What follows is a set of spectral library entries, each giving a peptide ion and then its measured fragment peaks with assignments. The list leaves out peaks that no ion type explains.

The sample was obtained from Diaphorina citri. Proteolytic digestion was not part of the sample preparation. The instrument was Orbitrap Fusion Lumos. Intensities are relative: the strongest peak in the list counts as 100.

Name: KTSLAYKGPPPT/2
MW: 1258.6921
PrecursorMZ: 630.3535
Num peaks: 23
101.107 13 a1
127.086 16 internal-GP-CO
136.075 24 Y immonium
155.081 23 internal-GP
195.112 13 internal-PP
212.139 16 b2-H2O
217.118 41 y2
230.149 21 b2
252.133 13 internal-GPP
292.166 14 internal-YK
314.171 100 y3
411.223 68 y4
468.243 30 y5
522.298 14 b10²⁺
596.340 27 y6
621.350 19 prec-H2O²⁺
621.839 21 prec-NH3²⁺
664.365 13 b6
759.403 29 y7
830.439 35 y8
946.536 18 b9
1030.557 29 y10
1131.599 20 y11
Confidence: confident

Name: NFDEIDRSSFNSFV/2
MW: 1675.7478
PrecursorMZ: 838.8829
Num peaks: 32
120.081 100 F immonium
202.082 7 internal-NS
207.113 23 internal-SF-CO
217.098 11 internal-SF-H2O
234.123 71 a2
235.107 19 internal-SF
245.092 6 b2-NH3
262.118 38 b2
265.154 27 y2
349.150 9 a3
360.118 5 b3-NH3
377.145 12 b3
506.187 12 b4
697.802 6 b12-H2O²⁺
698.300 6 b12-NH3²⁺
706.809 6 b12²⁺
707.309 7 b12²⁺ M+1
890.402 7 b7
943.464 4 y8
1036.472 6 a9
1046.457 4 b9-H2O
1058.493 9 y9
1064.465 16 b9
1171.579 7 y10
1183.538 7 a10
1211.534 13 b10
1300.617 5 y11
1325.575 11 b11
1384.614 5 a12
1394.595 9 b12-H2O
1412.606 11 b12
1415.644 12 y12
Confidence: confident

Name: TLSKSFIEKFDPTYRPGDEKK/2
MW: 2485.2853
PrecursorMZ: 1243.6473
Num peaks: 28
129.102 25 y1-H2O
187.143 10 a2
215.138 7 b2
216.134 29 internal-SK
404.249 6 y3
430.267 6 b4
499.288 6 b5-H2O
517.296 10 b5
646.360 8 b6-H2O
664.361 7 b6
673.349 11 y6
777.453 9 b7
906.488 9 b8
1034.585 6 b9
1042.025 8 b18²⁺
1042.527 12 b18²⁺ M+1
1170.593 6 b20²⁺
1171.100 14 b20²⁺ M+1
1173.588 7 y10-NH3
1181.662 6 b10
1190.614 100 y10
1234.648 7 prec-H2O²⁺
1235.135 18 prec-NH3²⁺
1296.677 30 b11
1305.634 9 y11
1452.715 11 y12
1580.807 8 y13
1709.838 6 y14
Confidence: confident

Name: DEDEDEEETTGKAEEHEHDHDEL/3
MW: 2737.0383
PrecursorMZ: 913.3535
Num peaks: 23
102.056 8 E immonium
110.072 8 H immonium
217.081 92 a2
245.076 100 b2
342.096 8 b3-H2O
360.101 54 b3
374.123 7 internal-EDE
489.151 8 b4
513.238 23 y4
765.328 18 y6
773.331 7 y13²⁺
823.865 15 y14²⁺
874.391 18 y15²⁺
874.894 24 y15²⁺ M+1
929.902 17 y16-H2O²⁺
938.902 20 y16²⁺
1003.432 19 y17²⁺
1058.952 7 y18-H2O²⁺
1125.447 30 y19²⁺
1181.965 7 b20²⁺
1189.967 8 y20²⁺
1247.512 20 y21²⁺
1360.557 19 y11
Confidence: confident

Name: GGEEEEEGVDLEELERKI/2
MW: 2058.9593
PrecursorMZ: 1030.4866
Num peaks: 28
102.055 23 E immonium
115.050 18 b2
187.071 27 internal-GE
241.081 44 internal-EE-H2O
244.092 43 b3
259.092 59 internal-EE
260.196 12 y2
298.103 19 internal-GEE-H2O
316.112 18 internal-GEE
355.123 28 b4-H2O
370.123 19 internal-EEE-H2O
373.134 35 b4
388.133 27 internal-EEE
416.296 39 y3
484.166 32 b5-H2O
502.176 20 b5
545.338 28 y4
613.207 15 b6-H2O
631.219 18 b6
658.424 31 y5
787.467 40 y6
1021.485 14 prec-H2O²⁺
1144.621 94 y9
1243.692 25 y10
1300.708 100 y11
1411.744 11 y12-H2O
1429.751 46 y12
1558.795 27 y13
Confidence: confident